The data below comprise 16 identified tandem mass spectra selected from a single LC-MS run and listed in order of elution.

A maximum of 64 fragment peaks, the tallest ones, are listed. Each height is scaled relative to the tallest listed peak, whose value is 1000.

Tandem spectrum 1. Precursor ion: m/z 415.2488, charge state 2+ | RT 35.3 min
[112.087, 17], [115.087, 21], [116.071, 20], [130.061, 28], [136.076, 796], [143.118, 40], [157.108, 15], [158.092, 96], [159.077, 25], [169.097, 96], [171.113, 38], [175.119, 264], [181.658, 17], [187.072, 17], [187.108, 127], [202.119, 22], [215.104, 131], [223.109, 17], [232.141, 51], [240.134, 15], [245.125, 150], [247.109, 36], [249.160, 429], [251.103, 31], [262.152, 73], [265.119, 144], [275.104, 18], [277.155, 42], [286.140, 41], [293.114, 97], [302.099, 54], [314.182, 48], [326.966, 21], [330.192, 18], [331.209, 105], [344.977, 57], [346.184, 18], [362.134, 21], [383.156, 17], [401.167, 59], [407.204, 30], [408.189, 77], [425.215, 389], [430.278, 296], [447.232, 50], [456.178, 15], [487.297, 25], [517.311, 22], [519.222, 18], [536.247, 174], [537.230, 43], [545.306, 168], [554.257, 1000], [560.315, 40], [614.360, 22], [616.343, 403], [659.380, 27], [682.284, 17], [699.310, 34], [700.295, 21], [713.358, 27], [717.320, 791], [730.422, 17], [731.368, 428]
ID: VAVITGGGR [highly likely, 90%]
Identified fragments:
ion	m/z
y1+	175.119
y2+	232.141
y4+	346.184
y5+	447.232
y6+	560.315
y7+	659.380
y7++	330.192
y8+	730.422
b2+	171.113
y1-H2O+	157.108
y1-NH3+	158.092
a2+	143.118
R-NH3 immonium	112.087

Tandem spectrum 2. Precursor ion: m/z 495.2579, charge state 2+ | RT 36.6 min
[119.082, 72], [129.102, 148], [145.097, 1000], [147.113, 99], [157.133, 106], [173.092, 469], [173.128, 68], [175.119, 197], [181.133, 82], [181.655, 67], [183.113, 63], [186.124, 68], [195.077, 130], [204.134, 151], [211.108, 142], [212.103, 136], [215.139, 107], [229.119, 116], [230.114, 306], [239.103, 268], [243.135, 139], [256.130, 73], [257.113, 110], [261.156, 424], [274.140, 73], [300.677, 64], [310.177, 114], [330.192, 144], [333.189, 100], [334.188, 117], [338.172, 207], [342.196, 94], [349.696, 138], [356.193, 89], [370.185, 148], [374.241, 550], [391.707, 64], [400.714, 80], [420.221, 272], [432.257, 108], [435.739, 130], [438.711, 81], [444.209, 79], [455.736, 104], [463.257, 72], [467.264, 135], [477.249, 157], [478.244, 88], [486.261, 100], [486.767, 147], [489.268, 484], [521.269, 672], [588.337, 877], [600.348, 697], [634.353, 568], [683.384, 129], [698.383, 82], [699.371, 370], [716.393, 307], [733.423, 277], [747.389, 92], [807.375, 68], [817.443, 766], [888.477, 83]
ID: IEM(+15.99)PASVAR [highly likely, 90%]
Identified fragments:
ion	m/z
y1+	175.119
y4+	432.257
y6+	600.348
y6++	300.677
y7+	747.389
y8++	438.711
b2+	243.135
y7-CH4SO+	683.384
a2+	215.139
parent-CH4SO++	463.257
Likely also present: TATQVDLGGK [z=2] - y1+ 147.113, b2+ 173.092, y2+ 204.134, y3+ 261.156, b3+ 274.140, y4+ 374.241, y5+ 489.268, y6+ 588.337, y7+ 716.393, y8+ 817.443, y9+ 888.477

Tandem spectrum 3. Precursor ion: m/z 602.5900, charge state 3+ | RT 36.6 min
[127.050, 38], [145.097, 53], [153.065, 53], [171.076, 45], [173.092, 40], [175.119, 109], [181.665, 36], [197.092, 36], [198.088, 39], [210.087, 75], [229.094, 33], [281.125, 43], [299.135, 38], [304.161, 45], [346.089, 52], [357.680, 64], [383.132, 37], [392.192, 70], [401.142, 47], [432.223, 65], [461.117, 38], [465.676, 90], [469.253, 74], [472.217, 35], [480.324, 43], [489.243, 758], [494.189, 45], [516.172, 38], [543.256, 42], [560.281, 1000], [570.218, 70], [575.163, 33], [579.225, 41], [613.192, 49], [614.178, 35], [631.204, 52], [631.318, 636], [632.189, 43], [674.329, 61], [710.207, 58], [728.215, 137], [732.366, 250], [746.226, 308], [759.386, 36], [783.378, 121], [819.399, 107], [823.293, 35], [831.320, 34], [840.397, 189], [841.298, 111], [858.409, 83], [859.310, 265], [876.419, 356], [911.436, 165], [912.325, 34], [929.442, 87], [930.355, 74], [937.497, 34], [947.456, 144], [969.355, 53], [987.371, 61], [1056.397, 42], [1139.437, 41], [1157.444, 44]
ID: GGGGGDDDDIAGSTAAGQER [almost certain, 99%]
Identified fragments:
ion	m/z
y1+	175.119
y2+	304.161
y3+	432.223
y4+	489.243
y5+	560.281
y6+	631.318
y7+	732.366
y8+	819.399
y9+	876.419
y10+	947.456
b4+	229.094
b6+	401.142
b7+	516.172
b8+	631.204
b9+	746.226
b10+	859.310
b11+	930.355
b12+	987.371
y4-NH3+	472.217
y5-NH3+	543.256
y7-H2O++	357.680
y9-H2O+	858.409
y10-H2O+	929.442
b6-H2O+	383.132
b8-H2O+	613.192
b9-H2O+	728.215
b10-H2O+	841.298
b12-H2O+	969.355
b13-H2O+	1056.397
b14-H2O+	1157.444
a10+	831.320
int(TA-CO)	145.097
int(TA)	173.092
int(DDD)	346.089
int(DDDD)	461.117

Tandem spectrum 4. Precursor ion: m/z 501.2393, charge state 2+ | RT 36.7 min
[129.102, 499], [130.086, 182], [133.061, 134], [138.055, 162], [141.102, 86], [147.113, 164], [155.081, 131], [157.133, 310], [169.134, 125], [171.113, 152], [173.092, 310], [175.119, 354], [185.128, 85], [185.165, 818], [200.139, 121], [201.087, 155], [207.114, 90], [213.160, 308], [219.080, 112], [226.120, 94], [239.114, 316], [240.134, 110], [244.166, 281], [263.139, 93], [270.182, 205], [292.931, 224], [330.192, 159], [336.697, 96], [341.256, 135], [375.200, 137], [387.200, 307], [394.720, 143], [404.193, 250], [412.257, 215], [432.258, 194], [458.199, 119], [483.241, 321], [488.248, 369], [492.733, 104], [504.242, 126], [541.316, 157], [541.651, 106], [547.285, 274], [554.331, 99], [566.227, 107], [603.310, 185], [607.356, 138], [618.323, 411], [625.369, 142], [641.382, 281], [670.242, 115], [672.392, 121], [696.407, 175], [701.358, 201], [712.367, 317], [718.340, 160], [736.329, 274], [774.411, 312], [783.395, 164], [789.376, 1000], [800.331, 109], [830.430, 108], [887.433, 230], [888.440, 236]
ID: AM(+15.99)APLDPDR [highly likely, 90%]
Identified fragments:
ion	m/z
y1+	175.119
y3+	387.200
y6+	712.367
y7+	783.395
b2+	219.080
b2-CH4SO+	155.081
b3-CH4SO+	226.120
parent-NH3++	492.733
Likely also present: LVADVEGGNK [z=2] - y1+ 147.113, b2+ 213.160, y4+ 375.200, y5+ 504.242, y6+ 603.310, y7+ 718.340, y8+ 789.376, y9+ 888.440

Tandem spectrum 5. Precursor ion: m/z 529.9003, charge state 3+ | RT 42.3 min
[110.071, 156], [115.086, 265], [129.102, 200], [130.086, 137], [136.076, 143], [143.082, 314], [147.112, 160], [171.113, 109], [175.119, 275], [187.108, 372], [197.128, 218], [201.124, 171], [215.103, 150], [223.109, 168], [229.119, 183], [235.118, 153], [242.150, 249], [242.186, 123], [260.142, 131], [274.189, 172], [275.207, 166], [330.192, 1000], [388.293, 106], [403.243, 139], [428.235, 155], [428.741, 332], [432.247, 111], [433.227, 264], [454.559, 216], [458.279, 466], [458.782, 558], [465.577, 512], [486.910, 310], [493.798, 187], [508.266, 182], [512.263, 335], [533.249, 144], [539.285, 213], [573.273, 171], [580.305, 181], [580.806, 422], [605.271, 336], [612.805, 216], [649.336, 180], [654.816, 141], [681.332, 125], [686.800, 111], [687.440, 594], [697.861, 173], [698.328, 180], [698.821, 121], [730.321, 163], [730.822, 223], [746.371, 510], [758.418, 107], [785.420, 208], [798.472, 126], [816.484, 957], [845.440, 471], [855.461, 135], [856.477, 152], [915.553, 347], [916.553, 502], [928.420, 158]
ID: GASYGSHENYLM(+15.99)SR [highly likely, 90%]
Identified fragments:
ion	m/z
y1+	175.119
y7+	928.420
y8++	533.249
y10++	605.271
y11++	686.800
y12++	730.321
y10-CH4SO++	573.273
H immonium	110.071
Y immonium	136.076
y12++ M+1	730.822
Likely also present: AAVEGEILKK [z=2] - b2+ 143.082, y1+ 147.112, b3+ 242.150, y2+ 275.207, y3+ 388.293, y6+ 687.440, y7+ 816.484, y8+ 915.553

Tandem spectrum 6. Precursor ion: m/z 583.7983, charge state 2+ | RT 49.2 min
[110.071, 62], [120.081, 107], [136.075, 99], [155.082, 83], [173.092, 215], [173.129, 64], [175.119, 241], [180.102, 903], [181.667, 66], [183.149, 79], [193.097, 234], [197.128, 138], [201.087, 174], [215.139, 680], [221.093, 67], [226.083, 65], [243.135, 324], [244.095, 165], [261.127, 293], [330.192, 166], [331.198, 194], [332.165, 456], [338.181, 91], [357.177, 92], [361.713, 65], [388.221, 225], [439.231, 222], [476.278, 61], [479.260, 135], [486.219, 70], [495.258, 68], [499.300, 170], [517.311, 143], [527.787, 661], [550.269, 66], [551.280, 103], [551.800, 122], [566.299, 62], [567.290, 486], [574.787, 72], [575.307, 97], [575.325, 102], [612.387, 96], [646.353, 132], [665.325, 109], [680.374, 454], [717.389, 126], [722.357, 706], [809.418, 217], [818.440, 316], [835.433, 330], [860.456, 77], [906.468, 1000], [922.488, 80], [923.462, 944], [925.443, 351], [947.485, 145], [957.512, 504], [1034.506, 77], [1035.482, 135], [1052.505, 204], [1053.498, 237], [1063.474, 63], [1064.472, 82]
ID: IM(+15.99)AIGGGYGPSK [almost certain, 99%]
Identified fragments:
ion	m/z
y3+	331.198
y4+	388.221
y5+	551.280
y7+	665.325
y9+	835.433
y10+	906.468
y11+	1053.498
b2+	261.127
b3+	332.165
y11-H2O+	1035.482
b2-CH4SO+	197.128
parent-CH4SO++	551.800
parent-H2O++	574.787
Y immonium	136.075

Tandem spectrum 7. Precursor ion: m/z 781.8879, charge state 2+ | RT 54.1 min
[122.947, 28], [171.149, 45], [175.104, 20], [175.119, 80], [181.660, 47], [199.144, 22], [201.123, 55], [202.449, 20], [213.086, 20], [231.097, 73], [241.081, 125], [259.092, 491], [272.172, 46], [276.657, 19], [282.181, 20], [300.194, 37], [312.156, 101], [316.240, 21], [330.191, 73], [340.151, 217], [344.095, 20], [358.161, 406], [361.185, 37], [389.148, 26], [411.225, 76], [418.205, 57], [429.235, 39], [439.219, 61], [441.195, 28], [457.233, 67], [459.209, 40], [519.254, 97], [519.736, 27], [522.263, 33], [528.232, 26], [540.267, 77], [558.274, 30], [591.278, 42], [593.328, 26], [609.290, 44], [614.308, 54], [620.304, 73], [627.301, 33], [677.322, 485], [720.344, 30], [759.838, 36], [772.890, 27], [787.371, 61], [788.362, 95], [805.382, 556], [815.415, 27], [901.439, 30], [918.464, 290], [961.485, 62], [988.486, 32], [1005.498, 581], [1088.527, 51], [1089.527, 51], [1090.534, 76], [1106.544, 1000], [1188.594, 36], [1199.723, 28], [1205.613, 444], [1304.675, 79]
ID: EEVVTSLQGTTGGER [almost certain, 99%]
Identified fragments:
ion	m/z
y1+	175.119
y3+	361.185
y4+	418.205
y5+	519.254
y6+	620.304
y7+	677.322
y8+	805.382
y9+	918.464
y10+	1005.498
y11+	1106.544
y12+	1205.613
y13+	1304.675
b2+	259.092
b3+	358.161
b4+	457.233
b5+	558.274
y8-H2O+	787.371
y8-NH3+	788.362
y9-NH3+	901.439
y11-H2O+	1088.527
y11-NH3+	1089.527
y12-NH3+	1188.594
b2-H2O+	241.081
b3-H2O+	340.151
b4-H2O+	439.219
b5-H2O+	540.267
b6-H2O+	627.301
a2+	231.097
a4+	429.235
parent-H2O++	772.890
int(VV-CO)	171.149
int(VV)	199.144
int(VT)	201.123
int(VVT-H2O)	282.181
int(VVT)	300.194

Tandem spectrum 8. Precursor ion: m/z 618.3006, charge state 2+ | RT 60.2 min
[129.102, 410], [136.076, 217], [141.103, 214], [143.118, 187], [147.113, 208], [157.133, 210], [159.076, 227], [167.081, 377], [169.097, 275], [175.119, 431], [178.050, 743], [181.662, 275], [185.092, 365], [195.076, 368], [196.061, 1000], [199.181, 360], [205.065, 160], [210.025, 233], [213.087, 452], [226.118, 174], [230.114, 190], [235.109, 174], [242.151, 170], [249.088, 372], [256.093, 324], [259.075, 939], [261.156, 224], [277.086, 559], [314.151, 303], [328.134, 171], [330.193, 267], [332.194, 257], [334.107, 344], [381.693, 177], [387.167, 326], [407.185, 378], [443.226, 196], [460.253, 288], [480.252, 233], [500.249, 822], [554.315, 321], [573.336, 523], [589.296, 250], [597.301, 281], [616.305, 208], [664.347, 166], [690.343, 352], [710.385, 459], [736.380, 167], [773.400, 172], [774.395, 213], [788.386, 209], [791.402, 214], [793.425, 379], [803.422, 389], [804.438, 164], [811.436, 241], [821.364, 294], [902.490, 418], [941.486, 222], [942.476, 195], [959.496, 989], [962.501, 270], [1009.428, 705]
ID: M(+15.99)GEVLTGELDR [highly likely, 90%]
Identified fragments:
ion	m/z
y1+	175.119
y5+	589.296
y6+	690.343
y7+	803.422
y8+	902.490
b2+	205.065
b3+	334.107

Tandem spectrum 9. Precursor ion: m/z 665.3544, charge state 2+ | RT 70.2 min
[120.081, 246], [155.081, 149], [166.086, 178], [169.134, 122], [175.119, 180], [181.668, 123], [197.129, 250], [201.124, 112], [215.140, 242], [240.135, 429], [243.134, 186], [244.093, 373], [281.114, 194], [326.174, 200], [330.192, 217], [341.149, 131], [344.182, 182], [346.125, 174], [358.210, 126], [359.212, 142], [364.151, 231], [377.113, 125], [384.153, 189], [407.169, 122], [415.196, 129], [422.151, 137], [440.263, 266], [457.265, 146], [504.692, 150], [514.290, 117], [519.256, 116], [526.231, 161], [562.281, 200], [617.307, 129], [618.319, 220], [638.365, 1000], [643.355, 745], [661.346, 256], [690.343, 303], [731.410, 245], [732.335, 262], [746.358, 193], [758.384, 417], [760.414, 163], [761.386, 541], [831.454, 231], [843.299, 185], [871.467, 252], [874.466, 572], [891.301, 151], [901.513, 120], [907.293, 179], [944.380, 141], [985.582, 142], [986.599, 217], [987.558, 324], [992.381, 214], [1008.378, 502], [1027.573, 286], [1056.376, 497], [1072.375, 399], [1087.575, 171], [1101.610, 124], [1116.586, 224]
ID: LEADGLLVSEQR [highly likely, 90%]
Identified fragments:
ion	m/z
y1+	175.119
y4+	519.256
y5+	618.319
y6+	731.410
y8+	901.513
y10+	1087.575
b2+	243.134
y3-NH3+	415.196
a2+	215.140
Likely also present: ATEPVAVVGIGC(+57.02)R [z=2] - y5+ 562.281, y6+ 661.346, y7+ 760.414, y8+ 831.454, y10+ 1027.573

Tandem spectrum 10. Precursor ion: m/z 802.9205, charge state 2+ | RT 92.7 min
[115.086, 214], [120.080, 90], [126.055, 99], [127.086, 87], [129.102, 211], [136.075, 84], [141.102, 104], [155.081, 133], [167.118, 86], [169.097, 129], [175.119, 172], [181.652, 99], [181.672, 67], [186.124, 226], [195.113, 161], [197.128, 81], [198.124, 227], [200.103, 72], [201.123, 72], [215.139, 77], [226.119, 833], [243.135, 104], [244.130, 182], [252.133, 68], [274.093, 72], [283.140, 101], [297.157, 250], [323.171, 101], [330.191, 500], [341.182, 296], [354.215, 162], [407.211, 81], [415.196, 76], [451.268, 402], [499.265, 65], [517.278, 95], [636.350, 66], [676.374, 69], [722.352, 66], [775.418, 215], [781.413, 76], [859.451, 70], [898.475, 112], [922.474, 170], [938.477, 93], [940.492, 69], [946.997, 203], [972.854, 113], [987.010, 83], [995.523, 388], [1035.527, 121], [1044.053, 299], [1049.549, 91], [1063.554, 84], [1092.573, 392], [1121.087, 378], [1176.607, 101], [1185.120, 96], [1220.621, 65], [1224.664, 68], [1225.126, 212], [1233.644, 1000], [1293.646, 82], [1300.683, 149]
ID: ELAAQGITVSIDTMR [highly likely, 90%]
Identified fragments:
ion	m/z
y1+	175.119
y3+	407.211
y6+	722.352
y8+	922.474
y10+	1092.573
y11+	1220.621
b2+	243.135
a2+	215.139

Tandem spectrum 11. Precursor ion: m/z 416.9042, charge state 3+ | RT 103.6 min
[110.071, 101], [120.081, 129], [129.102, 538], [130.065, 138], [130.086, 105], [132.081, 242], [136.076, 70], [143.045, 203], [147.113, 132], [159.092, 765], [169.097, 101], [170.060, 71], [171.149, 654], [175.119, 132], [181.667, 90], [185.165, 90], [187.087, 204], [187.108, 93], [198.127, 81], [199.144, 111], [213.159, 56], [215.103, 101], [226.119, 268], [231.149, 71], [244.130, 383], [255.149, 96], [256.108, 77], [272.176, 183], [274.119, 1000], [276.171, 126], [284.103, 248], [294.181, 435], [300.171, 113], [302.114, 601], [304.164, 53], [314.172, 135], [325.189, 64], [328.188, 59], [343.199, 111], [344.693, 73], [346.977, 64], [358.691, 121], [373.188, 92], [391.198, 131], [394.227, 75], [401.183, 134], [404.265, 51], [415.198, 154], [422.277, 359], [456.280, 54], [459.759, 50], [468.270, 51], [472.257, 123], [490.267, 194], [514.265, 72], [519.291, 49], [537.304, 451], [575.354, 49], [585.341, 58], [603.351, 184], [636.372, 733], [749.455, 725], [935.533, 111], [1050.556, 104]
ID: VVDWLVDKFK [almost certain, 99%]
Identified fragments:
ion	m/z
y1+	147.113
y2+	294.181
y3+	422.277
y4+	537.304
y5+	636.372
y6+	749.455
y7+	935.533
y7++	468.270
y8+	1050.556
b2+	199.144
b3+	314.172
y1-H2O+	129.102
y1-NH3+	130.086
y2-H2O+	276.171
y3-H2O+	404.265
y4-H2O+	519.291
y7-NH3++	459.759
a2+	171.149
int(LV-CO)	185.165
int(VD-CO)	187.108
int(LV)	213.159
int(VD)	215.103
int(DK)	244.130
int(WL-CO)	272.176
int(DW-CO)	274.119
int(WL)	300.171
int(DW)	302.114
int(LVD)	328.188
int(VDK)	343.199
int(DKF)	391.198
int(VDW)	401.183
int(DWL)	415.198
int(LVDK)	456.280
int(VDKF)	490.267
int(VDWL)	514.265
F immonium	120.081
W immonium	159.092

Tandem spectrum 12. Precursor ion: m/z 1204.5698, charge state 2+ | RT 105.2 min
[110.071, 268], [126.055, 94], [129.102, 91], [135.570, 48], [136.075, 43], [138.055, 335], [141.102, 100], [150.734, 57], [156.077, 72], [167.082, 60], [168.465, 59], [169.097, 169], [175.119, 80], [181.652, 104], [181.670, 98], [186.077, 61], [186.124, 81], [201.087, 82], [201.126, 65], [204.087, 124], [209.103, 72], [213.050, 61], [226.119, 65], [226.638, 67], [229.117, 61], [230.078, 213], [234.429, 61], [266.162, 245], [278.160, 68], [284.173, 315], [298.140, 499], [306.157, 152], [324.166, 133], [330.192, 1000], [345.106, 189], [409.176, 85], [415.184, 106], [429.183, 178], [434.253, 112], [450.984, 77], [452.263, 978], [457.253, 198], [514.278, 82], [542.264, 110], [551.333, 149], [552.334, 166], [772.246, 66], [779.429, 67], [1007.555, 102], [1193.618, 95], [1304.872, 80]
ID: NDDEPAEMLSIADVEIDVPAHK [highly likely, 90%]
Identified fragments:
ion	m/z
y2+	284.173
y4+	452.263
y5+	551.333
y9+	1007.555
y11+	1193.618
b2+	230.078
b3+	345.106
y1-H2O+	129.102
y2-H2O+	266.162
y4-H2O+	434.253
b2-NH3+	213.050
int(EPA)	298.140
int(PAH)	306.157
int(ADVE)	415.184
int(PAEM)	429.183
int(PAEML)	542.264
H immonium	110.071

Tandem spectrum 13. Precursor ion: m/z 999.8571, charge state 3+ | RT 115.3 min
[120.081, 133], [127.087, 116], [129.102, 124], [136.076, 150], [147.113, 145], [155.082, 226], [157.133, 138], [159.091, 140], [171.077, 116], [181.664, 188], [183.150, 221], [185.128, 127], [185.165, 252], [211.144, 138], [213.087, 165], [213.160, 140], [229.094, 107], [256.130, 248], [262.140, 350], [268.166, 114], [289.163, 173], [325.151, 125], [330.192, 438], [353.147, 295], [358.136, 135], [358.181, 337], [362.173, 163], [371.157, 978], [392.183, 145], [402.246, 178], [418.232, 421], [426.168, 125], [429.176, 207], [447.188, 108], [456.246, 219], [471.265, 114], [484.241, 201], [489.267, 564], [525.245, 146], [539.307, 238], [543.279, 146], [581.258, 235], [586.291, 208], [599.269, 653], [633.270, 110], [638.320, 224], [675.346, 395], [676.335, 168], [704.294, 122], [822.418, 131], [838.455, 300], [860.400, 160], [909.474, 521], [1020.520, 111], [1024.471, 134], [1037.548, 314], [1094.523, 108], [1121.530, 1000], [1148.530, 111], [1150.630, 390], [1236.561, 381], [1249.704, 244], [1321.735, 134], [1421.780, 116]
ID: LATSSTLPIM(+15.99)LDSTETAVLQAGLEHLGGR [highly likely, 90%]
Identified fragments:
ion	m/z
y3+	289.163
y4+	402.246
y5+	539.307
y8+	838.455
y9+	909.474
y10+	1037.548
y11+	1150.630
y12+	1249.704
y14+	1421.780
b2+	185.128
y10-NH3+	1020.520
b3-H2O+	268.166
b6-H2O+	543.279
a2+	157.133
int(PIM(+15.99))	358.181
int(LPIM(+15.99))	471.265
int(PIM(+15.99)LD)	586.291
Likely also present: VLYDFVNNEALPGTDIDPDSFWAGVDK [z=3] - y1+ 147.113, b2+ 213.160, y2+ 262.140, y4+ 418.232, y5+ 489.267, b5+ 638.320, y6+ 675.346, y7+ 822.418, y9+ 1024.471, b9+ 1094.523, y10+ 1121.530, y11+ 1236.561

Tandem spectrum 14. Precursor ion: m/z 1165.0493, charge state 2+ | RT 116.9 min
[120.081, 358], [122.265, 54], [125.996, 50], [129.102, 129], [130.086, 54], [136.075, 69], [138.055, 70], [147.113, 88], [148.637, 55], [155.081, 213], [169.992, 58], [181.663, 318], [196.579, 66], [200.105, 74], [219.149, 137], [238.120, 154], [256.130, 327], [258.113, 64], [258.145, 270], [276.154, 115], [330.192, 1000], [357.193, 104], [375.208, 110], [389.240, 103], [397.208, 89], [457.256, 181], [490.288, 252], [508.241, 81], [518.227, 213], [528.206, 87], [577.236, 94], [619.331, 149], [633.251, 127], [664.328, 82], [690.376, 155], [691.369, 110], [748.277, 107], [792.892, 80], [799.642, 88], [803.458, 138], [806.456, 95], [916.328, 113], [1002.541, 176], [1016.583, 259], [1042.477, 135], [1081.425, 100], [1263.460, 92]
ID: FVPGTFDDDDAFAQLAETLEK [highly likely, 90%]
Identified fragments:
ion	m/z
y1+	147.113
y2+	276.154
y3+	389.240
y4+	490.288
y5+	619.331
y6+	690.376
y7+	803.458
y9+	1002.541
y1-H2O+	129.102
y1-NH3+	130.086
y2-H2O+	258.145
a2+	219.149
int(PGT-H2O)	238.120
int(PGT)	256.130
int(PGTFD)	518.227
int(PGTFDD)	633.251
F immonium	120.081

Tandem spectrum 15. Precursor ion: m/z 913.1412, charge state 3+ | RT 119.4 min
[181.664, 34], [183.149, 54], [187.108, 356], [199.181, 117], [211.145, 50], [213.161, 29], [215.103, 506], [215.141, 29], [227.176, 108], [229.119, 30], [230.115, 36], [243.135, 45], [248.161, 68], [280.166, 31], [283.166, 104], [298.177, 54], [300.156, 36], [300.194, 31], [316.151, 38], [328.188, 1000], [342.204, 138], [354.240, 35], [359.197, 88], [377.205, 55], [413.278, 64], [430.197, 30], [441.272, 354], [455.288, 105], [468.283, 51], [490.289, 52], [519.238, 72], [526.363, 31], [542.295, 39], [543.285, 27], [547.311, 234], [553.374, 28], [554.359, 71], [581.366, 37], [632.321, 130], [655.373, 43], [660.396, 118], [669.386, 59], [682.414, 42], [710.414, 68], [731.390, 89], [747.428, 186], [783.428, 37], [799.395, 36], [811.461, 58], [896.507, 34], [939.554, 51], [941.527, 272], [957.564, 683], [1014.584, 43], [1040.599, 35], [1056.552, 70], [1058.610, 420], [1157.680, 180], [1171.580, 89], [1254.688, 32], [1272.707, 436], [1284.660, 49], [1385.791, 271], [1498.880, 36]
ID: TQAELAGQLLGELELDDPIVIC(+57.02)SPR [highly likely, 90%]
Identified fragments:
ion	m/z
y4+	519.238
y5+	632.321
y6+	731.390
y8+	941.527
y9+	1056.552
y10+	1171.580
y11+	1284.660
b2+	230.115
b4+	430.197
b5+	543.285
b8+	799.395
Likely also present: DVLLLDVTPLSLGIETK [z=2] - b2+ 215.103, y2+ 248.161, b3+ 328.188, y3+ 377.205, b4+ 441.272, y4+ 490.289, y5+ 547.311, b5+ 554.359, y6+ 660.396, b6+ 669.386, y7+ 747.428, y9+ 957.564, y10+ 1058.610, y11+ 1157.680, y12+ 1272.707, y13+ 1385.791, y14+ 1498.880

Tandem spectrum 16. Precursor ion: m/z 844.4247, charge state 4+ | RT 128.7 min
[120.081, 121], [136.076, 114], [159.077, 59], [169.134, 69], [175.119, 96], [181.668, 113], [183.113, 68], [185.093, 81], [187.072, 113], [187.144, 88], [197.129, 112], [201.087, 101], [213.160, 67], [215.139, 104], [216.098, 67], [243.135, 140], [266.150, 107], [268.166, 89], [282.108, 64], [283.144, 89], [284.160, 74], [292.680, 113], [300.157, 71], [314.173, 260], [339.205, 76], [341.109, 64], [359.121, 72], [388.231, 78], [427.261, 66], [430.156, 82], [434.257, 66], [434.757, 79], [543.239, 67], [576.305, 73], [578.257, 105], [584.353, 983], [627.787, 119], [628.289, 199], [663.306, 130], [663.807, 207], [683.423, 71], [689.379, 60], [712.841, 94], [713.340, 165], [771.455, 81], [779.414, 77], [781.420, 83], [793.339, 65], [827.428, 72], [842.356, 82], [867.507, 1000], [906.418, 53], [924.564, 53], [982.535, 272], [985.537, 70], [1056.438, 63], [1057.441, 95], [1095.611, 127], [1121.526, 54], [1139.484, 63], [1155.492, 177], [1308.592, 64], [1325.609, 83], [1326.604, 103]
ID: YFNTDAESQVVAVLEALAGDGEIDPSVPVAAAR [highly likely, 90%]
Identified fragments:
ion	m/z
y1+	175.119
y4+	388.231
y6+	584.353
y6++	292.680
y7+	683.423
y9+	867.507
y9++	434.257
y10+	982.535
y11+	1095.611
b9+	1056.438
b10+	1155.492
b12+	1325.609
a2+	283.144
int(DA-CO)	159.077
int(VP-CO)	169.134
int(PS)	185.093
int(DA)	187.072
int(VP)	197.129
int(AE)	201.087
int(VL)	213.160
int(LE-CO)	215.139
int(NT)	216.098
int(LE)	243.135
int(PSV-H2O)	266.150
int(PVA)	268.166
int(PSV)	284.160
int(GEI)	300.157
int(LEA)	314.173
int(PVAA)	339.205
int(GDGE)	359.121
F immonium	120.081
Y immonium	136.076
b12+ M+1	1326.604

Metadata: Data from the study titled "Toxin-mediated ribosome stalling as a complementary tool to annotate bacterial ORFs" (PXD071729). Sample species: Mycobacterium tuberculosis H37Rv. The protease used was trypsin. Recorded on Orbitrap Eclipse.